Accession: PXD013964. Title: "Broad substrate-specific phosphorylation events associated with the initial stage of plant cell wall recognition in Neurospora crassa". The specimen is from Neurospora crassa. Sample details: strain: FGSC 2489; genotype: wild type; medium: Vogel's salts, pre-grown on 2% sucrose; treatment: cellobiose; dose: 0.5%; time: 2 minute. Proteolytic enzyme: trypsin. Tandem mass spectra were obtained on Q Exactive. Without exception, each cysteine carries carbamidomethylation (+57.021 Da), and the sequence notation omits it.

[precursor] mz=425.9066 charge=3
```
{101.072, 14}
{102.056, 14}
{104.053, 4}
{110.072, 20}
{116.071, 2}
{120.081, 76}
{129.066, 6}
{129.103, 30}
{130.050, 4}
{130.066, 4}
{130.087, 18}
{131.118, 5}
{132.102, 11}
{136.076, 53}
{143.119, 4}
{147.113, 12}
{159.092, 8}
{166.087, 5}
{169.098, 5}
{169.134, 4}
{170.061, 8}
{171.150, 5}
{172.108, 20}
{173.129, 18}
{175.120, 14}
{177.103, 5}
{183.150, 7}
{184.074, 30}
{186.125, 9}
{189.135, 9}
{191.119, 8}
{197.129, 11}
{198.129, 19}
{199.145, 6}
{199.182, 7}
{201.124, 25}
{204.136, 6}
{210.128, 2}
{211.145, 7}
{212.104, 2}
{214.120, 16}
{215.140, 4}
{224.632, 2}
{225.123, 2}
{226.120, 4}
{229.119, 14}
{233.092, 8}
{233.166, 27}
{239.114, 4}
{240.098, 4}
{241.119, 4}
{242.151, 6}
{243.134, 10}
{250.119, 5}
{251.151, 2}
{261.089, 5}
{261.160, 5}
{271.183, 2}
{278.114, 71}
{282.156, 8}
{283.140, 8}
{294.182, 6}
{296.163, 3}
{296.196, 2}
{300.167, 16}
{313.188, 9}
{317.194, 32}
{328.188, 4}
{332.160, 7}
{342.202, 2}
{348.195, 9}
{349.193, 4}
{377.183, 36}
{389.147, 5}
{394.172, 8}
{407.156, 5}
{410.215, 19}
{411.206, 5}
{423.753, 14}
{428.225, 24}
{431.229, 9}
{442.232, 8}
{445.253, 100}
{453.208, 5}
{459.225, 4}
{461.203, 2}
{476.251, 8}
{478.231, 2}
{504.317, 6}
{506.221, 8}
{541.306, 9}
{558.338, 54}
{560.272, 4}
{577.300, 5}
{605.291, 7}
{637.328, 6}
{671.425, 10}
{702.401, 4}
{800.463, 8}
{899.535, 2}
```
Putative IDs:
* YNVVEILQQR[Methyl] (confidence 0.90)
Modified residues: methylation on R10 | Molecular formula: C57H94N16O17 | Calculated mass: 1274.6983 Da | Precursor error: -0.2 ppm | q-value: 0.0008 | Species: Neurospora crassa | Residues the ladder does not order: Y1-N2
Assignments: imm. Q = 101.072 | imm. E = 102.056 | imm. Y = 136.076 | y1-NH3 = 172.108 | y1 = 189.135 | a2 = 250.119 | b2-NH3 = 261.089 | b2 = 278.114 | y2-NH3 = 300.167 | internal NVV = 313.188 | y2 = 317.194 | internal VVE = 328.188 | internal VEI = 342.202 | b3 = 377.183 | y3-NH3 = 428.225 | internal NVVE = 442.232 | y3 = 445.253 | b4-NH3 = 459.225 | b4 = 476.251 | y4-NH3 = 541.306 | y4 = 558.338 | a5 = 577.300 | b5 = 605.291 | y5 = 671.425 | y6 = 800.463 | y7 = 899.535